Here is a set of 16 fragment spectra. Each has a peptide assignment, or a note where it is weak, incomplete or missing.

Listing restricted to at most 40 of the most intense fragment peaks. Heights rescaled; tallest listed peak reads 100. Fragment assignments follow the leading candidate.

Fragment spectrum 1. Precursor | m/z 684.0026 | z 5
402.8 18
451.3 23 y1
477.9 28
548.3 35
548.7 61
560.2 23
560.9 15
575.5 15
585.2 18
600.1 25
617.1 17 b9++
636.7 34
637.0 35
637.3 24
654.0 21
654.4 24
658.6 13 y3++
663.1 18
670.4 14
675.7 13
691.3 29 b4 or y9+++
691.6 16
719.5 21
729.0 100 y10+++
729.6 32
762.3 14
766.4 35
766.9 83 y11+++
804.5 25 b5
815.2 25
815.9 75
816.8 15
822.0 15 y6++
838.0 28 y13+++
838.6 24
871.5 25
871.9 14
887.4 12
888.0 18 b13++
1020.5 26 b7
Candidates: {"(tmtpro)-VTEGLTDVILYHQPDDK(tmtpro)K(tmtpro)K(tmtpro)": 0.99}

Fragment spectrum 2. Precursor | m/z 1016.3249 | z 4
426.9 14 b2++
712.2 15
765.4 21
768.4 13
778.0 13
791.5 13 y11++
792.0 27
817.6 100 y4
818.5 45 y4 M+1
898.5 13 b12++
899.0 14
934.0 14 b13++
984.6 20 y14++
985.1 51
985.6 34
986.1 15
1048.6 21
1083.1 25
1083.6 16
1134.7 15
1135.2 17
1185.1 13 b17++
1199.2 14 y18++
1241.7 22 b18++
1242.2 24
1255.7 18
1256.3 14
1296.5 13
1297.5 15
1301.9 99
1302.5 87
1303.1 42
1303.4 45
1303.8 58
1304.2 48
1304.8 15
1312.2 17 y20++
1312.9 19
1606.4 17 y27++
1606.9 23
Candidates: {"(tmtpro)-K(tmtpro)DGNASGTTLLEALDC(cam)ILPPTRPTDK(tmtpro)PLR": 0.90}

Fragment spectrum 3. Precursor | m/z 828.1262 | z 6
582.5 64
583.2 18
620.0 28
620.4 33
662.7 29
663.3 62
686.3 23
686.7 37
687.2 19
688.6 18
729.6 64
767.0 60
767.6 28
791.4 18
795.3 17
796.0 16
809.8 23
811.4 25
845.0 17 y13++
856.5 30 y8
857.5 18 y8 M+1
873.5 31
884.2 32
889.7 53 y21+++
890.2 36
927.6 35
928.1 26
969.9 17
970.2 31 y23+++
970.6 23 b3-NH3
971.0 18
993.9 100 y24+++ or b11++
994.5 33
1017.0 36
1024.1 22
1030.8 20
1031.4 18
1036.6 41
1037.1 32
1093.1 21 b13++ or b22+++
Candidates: {"(tmtpro)-K(tmtpro)LHEEEIQELQAQIQEQHVQIDVDVSK(tmtpro)PDLTAALR": 0.90}

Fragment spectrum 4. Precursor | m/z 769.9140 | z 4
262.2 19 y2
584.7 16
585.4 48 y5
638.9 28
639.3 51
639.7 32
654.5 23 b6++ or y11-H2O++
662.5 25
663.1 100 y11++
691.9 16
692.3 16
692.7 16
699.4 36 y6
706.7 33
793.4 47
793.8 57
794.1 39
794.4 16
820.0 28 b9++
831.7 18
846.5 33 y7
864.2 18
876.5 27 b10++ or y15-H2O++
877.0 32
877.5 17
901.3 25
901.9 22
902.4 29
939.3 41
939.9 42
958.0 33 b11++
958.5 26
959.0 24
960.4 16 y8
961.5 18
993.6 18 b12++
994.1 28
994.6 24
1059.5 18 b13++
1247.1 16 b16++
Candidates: {"(tmtpro)-K(tmtpro)GWEVVESDLYAMNFNPIISR": 0.99}

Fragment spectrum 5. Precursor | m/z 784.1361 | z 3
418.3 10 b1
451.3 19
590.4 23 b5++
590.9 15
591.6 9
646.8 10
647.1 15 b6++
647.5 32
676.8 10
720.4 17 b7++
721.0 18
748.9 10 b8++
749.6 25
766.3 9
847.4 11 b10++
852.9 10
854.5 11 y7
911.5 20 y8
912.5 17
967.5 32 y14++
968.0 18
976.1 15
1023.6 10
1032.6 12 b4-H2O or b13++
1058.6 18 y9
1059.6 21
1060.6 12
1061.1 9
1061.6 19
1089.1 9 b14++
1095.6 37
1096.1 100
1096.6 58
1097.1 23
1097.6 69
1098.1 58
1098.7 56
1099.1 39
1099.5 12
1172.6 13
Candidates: {"(tmtpro)-IAK(tmtpro)EEIFGPVQEILR": 0.99}

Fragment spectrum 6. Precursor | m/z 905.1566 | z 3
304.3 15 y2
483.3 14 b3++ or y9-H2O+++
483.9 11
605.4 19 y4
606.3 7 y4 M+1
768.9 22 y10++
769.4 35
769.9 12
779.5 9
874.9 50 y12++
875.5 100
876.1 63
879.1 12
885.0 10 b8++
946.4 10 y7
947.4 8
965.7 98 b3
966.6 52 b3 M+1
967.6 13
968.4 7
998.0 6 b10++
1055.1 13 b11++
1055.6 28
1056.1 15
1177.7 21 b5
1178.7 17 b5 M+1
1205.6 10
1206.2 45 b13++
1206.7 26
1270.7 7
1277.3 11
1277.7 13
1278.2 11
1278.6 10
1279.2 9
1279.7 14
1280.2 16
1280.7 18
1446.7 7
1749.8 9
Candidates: {"(tmtpro)-IK(tmtpro)DPDASK(tmtpro)PEDWDER": 0.90}

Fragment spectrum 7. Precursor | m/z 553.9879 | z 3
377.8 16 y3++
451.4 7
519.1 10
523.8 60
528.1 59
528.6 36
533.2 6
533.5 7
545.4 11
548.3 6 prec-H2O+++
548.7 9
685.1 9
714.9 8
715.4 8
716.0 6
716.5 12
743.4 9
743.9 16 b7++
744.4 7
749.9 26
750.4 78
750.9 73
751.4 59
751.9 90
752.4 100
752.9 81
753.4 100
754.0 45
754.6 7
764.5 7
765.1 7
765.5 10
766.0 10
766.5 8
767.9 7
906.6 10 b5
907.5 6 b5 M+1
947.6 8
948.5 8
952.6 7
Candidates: {"(tmtpro)-QC(cam)LAEFK(tmtpro)R": 0.75}

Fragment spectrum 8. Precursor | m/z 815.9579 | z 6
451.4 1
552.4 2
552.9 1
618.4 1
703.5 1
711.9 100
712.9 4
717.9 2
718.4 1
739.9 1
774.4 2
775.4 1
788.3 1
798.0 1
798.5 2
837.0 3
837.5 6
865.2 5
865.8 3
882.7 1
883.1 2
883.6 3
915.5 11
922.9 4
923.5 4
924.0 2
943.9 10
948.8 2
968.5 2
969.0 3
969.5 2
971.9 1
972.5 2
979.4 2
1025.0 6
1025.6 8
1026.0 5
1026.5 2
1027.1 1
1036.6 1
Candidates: {"(tmtpro)-DGNASGTTLLEALDC(cam)ILPPTRPTDK(tmtpro)PLRLPLQDVYK(tmtpro)": 0.60}

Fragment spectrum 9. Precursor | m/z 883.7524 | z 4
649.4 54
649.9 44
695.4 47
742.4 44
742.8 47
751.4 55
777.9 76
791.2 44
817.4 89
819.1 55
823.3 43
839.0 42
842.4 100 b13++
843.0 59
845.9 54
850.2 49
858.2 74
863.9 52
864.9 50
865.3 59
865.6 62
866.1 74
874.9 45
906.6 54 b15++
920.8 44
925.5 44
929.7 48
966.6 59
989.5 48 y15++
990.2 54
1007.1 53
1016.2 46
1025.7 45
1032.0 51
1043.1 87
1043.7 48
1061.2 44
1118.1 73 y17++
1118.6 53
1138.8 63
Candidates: {"(tmtpro)-GHAAPILYAVWAEAGFLAEAELLNLRK(tmtpro)": 0.90}

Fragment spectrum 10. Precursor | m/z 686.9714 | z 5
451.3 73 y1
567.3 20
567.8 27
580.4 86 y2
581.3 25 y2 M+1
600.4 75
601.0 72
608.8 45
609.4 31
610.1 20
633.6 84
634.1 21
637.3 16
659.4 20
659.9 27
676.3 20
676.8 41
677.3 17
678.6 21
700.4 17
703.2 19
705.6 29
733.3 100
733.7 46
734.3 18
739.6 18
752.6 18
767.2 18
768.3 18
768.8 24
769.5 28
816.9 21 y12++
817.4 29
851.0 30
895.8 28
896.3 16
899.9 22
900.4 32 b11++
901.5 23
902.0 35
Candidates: {"(tmtpro)-IK(tmtpro)WGDAGAEYVVESTGVFTTMEK(tmtpro)": 0.90}

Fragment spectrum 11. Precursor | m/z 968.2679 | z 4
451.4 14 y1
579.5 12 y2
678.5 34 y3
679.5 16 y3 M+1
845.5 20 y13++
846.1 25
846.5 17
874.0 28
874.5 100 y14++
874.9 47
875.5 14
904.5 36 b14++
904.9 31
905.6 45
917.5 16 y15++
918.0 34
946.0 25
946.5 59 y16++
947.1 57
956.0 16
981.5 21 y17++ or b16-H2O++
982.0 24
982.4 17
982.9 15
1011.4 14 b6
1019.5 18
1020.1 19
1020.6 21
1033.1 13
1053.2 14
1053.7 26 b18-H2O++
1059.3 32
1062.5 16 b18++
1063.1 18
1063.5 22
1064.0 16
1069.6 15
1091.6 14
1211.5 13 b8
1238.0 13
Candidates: {"(tmtpro)-NYTQEASLGALQNLTAGSGPMPTSVAQTVVQK(tmtpro)": 0.90}

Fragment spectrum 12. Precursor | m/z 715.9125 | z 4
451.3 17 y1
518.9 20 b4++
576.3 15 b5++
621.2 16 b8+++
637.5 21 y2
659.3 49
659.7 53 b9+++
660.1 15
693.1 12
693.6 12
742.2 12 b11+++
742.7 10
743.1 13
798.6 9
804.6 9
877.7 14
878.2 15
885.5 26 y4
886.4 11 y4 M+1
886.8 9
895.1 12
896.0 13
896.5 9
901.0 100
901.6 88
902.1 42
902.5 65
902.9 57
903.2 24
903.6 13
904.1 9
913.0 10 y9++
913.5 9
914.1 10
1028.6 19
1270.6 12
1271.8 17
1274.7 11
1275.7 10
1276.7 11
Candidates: {"(tmtpro)-K(tmtpro)IADDK(tmtpro)YNDTFWK(tmtpro)": 0.99}

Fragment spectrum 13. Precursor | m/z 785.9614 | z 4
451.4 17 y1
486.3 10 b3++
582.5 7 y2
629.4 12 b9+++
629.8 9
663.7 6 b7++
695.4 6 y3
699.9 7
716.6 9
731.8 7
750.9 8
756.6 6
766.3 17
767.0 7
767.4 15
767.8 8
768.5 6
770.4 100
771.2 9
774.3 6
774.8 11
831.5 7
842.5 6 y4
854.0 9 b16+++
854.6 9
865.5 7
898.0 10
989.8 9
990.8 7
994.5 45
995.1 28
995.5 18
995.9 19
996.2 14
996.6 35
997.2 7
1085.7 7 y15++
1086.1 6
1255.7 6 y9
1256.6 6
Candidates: {"(tmtpro)-AK(tmtpro)YPSLGQK(tmtpro)PGGSDFLMK(tmtpro)": 0.90}

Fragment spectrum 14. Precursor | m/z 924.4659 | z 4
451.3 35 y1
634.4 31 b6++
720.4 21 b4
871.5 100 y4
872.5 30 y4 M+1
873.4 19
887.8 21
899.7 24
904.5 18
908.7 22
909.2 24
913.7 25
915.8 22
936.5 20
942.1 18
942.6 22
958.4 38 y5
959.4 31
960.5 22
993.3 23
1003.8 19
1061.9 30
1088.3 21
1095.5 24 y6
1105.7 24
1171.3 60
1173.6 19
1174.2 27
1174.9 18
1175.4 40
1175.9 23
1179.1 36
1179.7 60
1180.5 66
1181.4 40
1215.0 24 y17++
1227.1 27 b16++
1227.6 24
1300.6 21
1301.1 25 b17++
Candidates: {"(tmtpro)-EGNDK(tmtpro)DFTLNDFGFMIFHSPYC(cam)K(tmtpro)": 0.90}

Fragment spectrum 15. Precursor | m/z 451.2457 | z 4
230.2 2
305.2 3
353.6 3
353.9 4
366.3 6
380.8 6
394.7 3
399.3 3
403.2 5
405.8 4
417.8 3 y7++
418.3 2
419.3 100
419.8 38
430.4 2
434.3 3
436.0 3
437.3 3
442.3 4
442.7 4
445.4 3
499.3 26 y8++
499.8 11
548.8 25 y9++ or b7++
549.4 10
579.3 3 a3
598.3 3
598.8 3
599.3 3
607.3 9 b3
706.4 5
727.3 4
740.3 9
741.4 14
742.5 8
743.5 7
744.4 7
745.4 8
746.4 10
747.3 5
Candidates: {"(tmtpro)-STNVVYQAHHVSR": 0.95}

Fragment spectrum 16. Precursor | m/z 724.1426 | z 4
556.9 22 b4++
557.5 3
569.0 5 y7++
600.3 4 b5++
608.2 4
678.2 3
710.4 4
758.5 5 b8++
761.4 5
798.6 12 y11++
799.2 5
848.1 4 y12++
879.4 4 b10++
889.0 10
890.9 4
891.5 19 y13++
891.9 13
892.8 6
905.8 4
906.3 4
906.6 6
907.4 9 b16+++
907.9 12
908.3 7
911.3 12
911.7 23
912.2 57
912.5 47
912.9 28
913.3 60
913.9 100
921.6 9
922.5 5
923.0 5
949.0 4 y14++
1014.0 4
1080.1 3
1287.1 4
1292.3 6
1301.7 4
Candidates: {"(tmtpro)-K(tmtpro)MEDSVGC(cam)LETAEEVK(tmtpro)R": 0.90}

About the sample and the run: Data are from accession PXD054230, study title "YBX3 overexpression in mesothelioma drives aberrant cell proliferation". Taxon: Homo sapiens. The study examines changes in RNA-binding proteins in malignant pleural mesothelioma using orthogonal organic phase separation (OOPS). Interfaces (RNA-bound proteins) and inputs (total proteome) of three patient-derived mesothelioma cell lines and healthy primary control cells grown under standard conditions were TMT-multiplexed and analysed, with each deposited result covering all cell lines. Conditions of this sample: material: cultured cells; mixed conditions: mesothelioma patient-derived cell lines 7T, 8T, 13T and healthy primary control cells. The digestion used trypsin. MS/MS on Orbitrap Fusion Lumos, fragmentation by CID. Fragments were measured at unit resolution, so match them within 0.5 m/z.